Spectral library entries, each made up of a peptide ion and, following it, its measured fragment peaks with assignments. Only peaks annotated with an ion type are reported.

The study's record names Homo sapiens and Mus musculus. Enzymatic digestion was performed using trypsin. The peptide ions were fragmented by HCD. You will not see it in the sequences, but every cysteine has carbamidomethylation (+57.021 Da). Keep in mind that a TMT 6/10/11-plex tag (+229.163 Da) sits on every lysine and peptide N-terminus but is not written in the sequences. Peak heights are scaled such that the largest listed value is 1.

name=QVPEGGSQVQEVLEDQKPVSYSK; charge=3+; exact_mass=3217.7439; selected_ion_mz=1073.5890
peak	Peak m/z	rel. int.	Ion
1	227.10	0.04	int(PE)
2	230.17	0.92	tag ion
3	330.23	0.28	a1
4	341.15	0.04	int(PEGG)
5	357.17	0.05	int(VQE)
6	358.23	1.00	b1
7	376.28	0.18	y1
8	429.30	0.28	a2
9	457.30	0.67	b2
10	463.31	0.16	y2
11	486.32	0.04	int(QK)
12	556.23	0.05	int(PEGGSQ)
13	626.37	0.11	y3
14	633.90	0.06	y7^2
15	683.39	0.11	b4
16	689.41	0.07	y8-17^2
17	697.92	0.16	y8^2
18	698.43	0.17	y8^2 13C
19	713.40	0.19	y4
20	740.41	0.04	b5
21	797.44	0.04	b6
22	812.47	0.03	y5
23	909.52	0.62	y6
24	1012.52	0.13	b8
25	1111.60	0.08	b9
26	1155.62	0.06	b17^2
27	1266.78	0.06	y7
28	1368.67	0.07	b11
29	1373.21	0.05	y21-17^2
30	1377.80	0.04	y8-17
31	1381.73	0.03	y21^2
32	1394.82	0.06	y8
33	1509.86	0.04	y9
34	1638.90	0.05	y10
35	1751.98	0.05	y11
Conf.: 99%

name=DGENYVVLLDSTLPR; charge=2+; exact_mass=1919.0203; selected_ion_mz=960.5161
peak	Peak m/z	rel. int.	Ion
1	136.07	0.05	imm Y
2	158.09	0.05	y1-17
3	175.12	0.13	y1
4	230.17	0.35	tag ion
5	255.14	0.43	y2-17
6	272.17	0.32	y2
7	345.20	0.29	b1
8	368.23	0.06	y3-17
9	385.25	0.06	y3
10	402.22	0.08	b2
11	503.26	0.13	a3
12	531.26	0.21	b3
13	573.33	1.00	y5
14	617.31	0.07	a4
15	645.30	0.27	b4
16	688.36	0.10	y6
17	780.37	0.19	a5
18	801.44	0.06	y7
19	808.37	0.37	b5
20	879.44	0.08	a6
21	907.44	0.40	b6
22	914.53	0.11	y8
23	952.01	0.21	p-17^2
24	1006.50	0.33	b7
25	1007.50	0.36	b7 13C
26	1013.60	0.12	y9
27	1014.60	0.15	y9 13C
28	1112.67	0.07	y10
29	1113.67	0.09	y10 13C
30	1119.59	0.11	b8
31	1275.73	0.04	y11
32	1347.70	0.10	b10
33	1389.78	0.05	y12
Conf.: 99%

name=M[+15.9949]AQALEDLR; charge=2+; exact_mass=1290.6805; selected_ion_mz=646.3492
peak	Peak m/z	rel. int.	Ion
1	158.09	0.05	y1-17
2	175.12	0.31	y1
3	230.17	0.24	tag ion
4	271.18	0.06	y2-17
5	288.20	1.00	y2
6	377.20	0.03	b1
7	384.24	0.04	b2-64
8	403.23	0.04	y3
9	512.30	0.09	b3-64
10	576.30	0.02	b3
11	583.34	0.12	b4-64
12	614.35	0.87	p-64^2
13	696.42	0.08	b5-64
14	716.39	0.03	y6
15	825.46	0.06	b6-64
16	844.45	0.03	y7
17	915.48	0.08	y8
18	940.49	0.40	b7-64
19	1004.49	0.04	b7
20	1117.57	0.03	b8
Conf.: 99%